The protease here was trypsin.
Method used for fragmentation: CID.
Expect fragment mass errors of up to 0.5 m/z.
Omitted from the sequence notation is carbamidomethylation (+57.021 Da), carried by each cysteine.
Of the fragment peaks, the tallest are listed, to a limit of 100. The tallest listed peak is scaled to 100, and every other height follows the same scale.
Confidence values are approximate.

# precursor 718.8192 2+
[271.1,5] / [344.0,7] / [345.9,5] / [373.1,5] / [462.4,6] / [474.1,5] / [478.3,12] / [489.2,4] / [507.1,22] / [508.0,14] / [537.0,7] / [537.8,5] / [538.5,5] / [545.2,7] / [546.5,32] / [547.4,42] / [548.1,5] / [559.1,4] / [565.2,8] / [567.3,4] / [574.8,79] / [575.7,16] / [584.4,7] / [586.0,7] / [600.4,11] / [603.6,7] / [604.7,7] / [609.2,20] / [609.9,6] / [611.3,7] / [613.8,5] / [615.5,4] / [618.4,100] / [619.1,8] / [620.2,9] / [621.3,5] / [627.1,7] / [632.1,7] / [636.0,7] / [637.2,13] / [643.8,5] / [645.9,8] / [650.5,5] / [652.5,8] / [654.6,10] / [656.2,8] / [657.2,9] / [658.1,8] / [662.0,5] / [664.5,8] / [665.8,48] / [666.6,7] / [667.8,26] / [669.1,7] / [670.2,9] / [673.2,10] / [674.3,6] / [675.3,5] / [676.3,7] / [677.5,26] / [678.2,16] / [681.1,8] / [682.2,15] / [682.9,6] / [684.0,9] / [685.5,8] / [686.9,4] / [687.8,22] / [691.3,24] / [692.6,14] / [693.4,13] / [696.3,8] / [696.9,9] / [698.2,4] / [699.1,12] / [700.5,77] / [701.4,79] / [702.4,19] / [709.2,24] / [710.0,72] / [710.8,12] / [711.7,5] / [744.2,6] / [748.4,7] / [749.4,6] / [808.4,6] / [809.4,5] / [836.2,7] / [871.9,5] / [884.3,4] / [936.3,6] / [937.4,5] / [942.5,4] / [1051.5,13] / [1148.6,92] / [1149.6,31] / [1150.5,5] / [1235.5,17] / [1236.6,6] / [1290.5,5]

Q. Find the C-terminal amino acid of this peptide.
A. K = lysine.

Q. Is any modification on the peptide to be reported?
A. No, none.

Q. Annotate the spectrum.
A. 271.1 = b3-H2O, 478.3 = y4, 565.2 = y5, 574.8 = y10²⁺, 611.3 = b6-H2O, 618.4 = y11²⁺, 676.3 = y6-NH3, 693.4 = y6, 710.0 = precursor-H2O²⁺, 744.2 = b7, 808.4 = y7, 936.3 = y8, 942.5 = b9-NH3, 1051.5 = y9, 1148.6 = y10, 1149.6 = y10 isotope, 1235.5 = y11, 1236.6 = y11 isotope, 1290.5 = b12

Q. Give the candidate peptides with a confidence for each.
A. NSSPDQDQSSMLK
Chance of being right: 0.99

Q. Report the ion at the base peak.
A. At m/z 618.4 the ion is y11²⁺, which denotes the last 11 residues (SPDQDQSSMLK), charge 2+.

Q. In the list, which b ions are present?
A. b7 and b12.

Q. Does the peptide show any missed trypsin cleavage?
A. Missed sites: 0.

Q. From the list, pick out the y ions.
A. y4, y5, y6, y7, y8, y9, y10 and y11.